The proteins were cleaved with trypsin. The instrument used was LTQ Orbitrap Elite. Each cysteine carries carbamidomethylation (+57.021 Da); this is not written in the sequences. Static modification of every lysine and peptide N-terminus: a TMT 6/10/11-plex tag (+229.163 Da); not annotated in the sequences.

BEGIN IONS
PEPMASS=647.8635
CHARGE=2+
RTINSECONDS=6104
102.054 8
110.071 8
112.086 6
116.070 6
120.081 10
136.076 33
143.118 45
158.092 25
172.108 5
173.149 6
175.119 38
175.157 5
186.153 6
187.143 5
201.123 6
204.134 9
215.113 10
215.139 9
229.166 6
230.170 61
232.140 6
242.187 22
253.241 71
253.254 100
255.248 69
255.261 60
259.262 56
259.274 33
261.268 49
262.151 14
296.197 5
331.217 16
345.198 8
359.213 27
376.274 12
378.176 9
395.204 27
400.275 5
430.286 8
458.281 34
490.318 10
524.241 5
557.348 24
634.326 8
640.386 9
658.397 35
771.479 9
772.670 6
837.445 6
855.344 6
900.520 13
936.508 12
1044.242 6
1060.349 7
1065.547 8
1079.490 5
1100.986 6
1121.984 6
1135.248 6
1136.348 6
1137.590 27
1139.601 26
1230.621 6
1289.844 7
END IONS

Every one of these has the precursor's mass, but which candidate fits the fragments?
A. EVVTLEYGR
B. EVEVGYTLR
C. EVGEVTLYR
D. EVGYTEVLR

A, namely EVVTLEYGR.

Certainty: high, 99%
What each peak is: imm. E at 102.05, imm. R-NH3 at 112.09, imm. Y at 136.08, y1-NH3 at 158.09, y1 at 175.12, y2-NH3 at 215.11, tag ion at 230.17, y2 at 232.14, a1 at 331.22, b1 at 359.21, y3-NH3 at 378.18, y3 at 395.20, a2 at 430.29, b2 at 458.28, y4 at 524.24, b3 at 557.35, b4-H2O at 640.39, b4 at 658.40, b5 at 771.48, y7 at 837.45, b6 at 900.52, y8 at 936.51